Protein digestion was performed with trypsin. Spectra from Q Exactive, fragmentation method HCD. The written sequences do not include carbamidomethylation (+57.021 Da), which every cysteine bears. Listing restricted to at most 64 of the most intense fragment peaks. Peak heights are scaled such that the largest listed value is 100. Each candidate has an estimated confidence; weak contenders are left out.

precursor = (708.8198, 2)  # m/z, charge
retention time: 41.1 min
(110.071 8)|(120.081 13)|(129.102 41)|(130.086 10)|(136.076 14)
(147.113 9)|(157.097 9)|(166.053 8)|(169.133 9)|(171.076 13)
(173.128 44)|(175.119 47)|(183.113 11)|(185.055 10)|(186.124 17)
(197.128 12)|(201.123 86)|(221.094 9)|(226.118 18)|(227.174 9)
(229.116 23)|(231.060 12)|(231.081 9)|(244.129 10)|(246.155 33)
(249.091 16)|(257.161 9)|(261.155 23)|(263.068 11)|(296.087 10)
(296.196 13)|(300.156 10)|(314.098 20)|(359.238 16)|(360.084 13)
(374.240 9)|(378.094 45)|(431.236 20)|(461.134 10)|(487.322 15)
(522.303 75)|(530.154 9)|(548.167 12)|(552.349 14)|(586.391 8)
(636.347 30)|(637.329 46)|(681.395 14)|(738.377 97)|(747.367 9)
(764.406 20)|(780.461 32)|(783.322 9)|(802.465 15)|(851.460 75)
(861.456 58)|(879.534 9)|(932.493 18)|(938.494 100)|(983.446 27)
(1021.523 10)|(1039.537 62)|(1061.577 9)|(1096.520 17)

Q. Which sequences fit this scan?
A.
- DDM[Oxidation]TSLTDYIAR - 0.99

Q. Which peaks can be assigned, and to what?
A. 136.08: imm(Y), 173.13: internal-SL-CO, 175.12: y1, 183.11: internal-SL-H2O, 201.12: internal-SL, 221.09: internal-M[Oxidation]T-CO, 231.06: b2, 231.08: internal-M[Oxidation]T-H2O, 246.16: y2, 249.09: internal-M[Oxidation]T, 263.07: internal-DM[Oxidation], 314.10: b3-CH4SO, 359.24: y3, 360.08: b3-H2O, 378.09: b3, 461.13: b4-H2O, 522.30: y4, 548.17: b5-H2O, 637.33: y5, 738.38: y6, 851.46: y7, 938.49: y8, 1021.52: y9-H2O, 1039.54: y9

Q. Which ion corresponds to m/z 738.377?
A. The peak at m/z 738.377 is assigned to y6, which represents the last 6 residues (TDYIAR), charge 1+.

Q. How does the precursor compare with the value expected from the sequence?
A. The calculated m/z comes out at 708.8192, for an error of +0.8 ppm.

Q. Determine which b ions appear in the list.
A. b2 and b3.

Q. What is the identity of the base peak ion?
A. At m/z 938.494: y8, corresponding to the last 8 residues (SLTDYIAR), charge 1+.